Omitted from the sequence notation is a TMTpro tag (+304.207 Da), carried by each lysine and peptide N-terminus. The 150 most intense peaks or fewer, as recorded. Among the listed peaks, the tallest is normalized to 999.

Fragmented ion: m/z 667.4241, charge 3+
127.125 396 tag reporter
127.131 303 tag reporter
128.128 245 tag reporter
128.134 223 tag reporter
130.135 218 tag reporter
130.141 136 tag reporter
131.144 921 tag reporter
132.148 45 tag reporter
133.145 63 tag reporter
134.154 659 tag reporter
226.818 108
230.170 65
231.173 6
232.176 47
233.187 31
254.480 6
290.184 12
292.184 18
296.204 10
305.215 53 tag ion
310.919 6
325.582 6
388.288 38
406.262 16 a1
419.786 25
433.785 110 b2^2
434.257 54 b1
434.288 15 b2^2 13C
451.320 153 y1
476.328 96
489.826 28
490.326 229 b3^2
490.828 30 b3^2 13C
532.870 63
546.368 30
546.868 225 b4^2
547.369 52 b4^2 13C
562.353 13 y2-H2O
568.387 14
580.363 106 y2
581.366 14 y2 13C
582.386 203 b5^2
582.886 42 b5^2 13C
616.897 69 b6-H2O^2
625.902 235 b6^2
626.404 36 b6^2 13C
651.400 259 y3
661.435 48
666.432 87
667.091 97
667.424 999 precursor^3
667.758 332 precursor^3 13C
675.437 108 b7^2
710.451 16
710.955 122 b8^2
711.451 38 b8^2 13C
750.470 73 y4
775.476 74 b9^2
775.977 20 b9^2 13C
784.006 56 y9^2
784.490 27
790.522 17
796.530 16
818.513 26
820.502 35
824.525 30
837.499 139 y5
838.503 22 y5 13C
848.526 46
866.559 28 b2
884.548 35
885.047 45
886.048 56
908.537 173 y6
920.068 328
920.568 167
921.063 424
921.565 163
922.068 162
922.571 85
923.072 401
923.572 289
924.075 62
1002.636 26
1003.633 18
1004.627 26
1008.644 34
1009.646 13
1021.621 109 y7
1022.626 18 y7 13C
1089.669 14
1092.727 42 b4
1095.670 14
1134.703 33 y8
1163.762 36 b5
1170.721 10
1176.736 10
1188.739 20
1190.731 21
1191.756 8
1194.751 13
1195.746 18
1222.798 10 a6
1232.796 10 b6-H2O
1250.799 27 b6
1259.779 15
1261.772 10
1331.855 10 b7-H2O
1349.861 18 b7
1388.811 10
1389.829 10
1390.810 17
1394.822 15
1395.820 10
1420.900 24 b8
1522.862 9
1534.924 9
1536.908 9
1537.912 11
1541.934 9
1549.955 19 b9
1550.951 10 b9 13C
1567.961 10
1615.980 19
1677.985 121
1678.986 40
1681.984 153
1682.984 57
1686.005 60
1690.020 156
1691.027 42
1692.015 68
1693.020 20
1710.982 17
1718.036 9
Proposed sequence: EKIIASVAEK (very strong)
Formula: C72[13C]21H161N15[15N]6O25; Precursor error: +0.3 ppm; Matched intensity: 63%; Backbone bonds with an ion: 9 of 9; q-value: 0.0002

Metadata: Proteins were subjected to digestion with trypsin. Instrument: Orbitrap Fusion Lumos.